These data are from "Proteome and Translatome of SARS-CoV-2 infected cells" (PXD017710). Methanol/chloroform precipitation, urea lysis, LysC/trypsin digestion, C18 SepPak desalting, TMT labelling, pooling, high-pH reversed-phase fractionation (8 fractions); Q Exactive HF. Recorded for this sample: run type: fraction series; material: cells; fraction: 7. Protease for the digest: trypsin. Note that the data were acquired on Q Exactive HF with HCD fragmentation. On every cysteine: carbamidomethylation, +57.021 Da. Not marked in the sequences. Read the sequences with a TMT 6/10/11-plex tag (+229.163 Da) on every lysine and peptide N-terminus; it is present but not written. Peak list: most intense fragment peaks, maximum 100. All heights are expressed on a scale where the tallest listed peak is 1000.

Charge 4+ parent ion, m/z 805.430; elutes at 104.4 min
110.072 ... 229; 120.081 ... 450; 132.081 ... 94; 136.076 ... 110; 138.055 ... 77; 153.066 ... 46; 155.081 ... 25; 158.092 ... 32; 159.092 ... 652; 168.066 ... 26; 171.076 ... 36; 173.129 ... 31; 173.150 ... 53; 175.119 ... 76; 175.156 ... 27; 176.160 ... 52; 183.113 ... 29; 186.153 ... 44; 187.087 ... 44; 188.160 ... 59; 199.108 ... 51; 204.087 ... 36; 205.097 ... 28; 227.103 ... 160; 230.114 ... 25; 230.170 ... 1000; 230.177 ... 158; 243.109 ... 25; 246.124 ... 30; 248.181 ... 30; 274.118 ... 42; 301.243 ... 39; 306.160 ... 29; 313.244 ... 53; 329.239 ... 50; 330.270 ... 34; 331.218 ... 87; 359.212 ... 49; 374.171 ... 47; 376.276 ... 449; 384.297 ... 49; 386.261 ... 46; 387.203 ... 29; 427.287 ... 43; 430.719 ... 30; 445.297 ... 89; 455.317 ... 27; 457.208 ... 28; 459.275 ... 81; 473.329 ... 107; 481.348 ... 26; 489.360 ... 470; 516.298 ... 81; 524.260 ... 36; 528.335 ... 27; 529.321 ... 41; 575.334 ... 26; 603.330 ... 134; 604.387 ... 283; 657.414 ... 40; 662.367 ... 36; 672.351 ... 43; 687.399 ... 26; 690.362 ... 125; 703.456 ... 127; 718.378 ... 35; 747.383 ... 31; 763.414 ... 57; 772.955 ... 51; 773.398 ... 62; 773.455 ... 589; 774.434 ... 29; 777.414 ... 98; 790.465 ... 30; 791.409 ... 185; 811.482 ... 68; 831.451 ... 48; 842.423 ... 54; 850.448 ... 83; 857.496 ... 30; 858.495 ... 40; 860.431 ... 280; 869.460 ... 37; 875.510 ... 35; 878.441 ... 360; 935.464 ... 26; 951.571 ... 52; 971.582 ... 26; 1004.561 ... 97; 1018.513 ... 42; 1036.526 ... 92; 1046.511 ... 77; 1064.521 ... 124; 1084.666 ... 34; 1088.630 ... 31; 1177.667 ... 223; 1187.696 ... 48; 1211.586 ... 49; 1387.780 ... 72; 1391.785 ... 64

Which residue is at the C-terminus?
K, lysine.

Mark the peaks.
120.08,Imm-F
159.09,Imm-W
199.11,internal PE-CO
205.10,internal FG
227.10,internal PE
230.17,whole tag
243.11,internal NQ
246.12,internal SW-CO
274.12,internal SW
331.22,b1
374.17,internal PEF
376.28,y1
427.29,internal SK-H2O
445.30,internal SK
455.32,internal KP
459.28,b2
489.36,y2
516.30,b3
575.33,a4
603.33,b4
604.39,y3
662.37,a5
672.35,b5-H2O
687.40,internal NQSK
690.36,b5
703.46,y4
763.41,a6
773.40,b6-H2O
791.41,b6
811.48,y10^2+
850.45,a7
860.43,b7-H2O
875.51,y11^2+
878.44,b7
951.57,y6
1004.56,y14^2+
1036.53,a8
1046.51,b8-H2O
1064.52,b8
1177.67,y8
1211.59,b9

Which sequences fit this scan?
TQGSSTSWFGSNQSKPEFTVDLK
Confidence: 0.99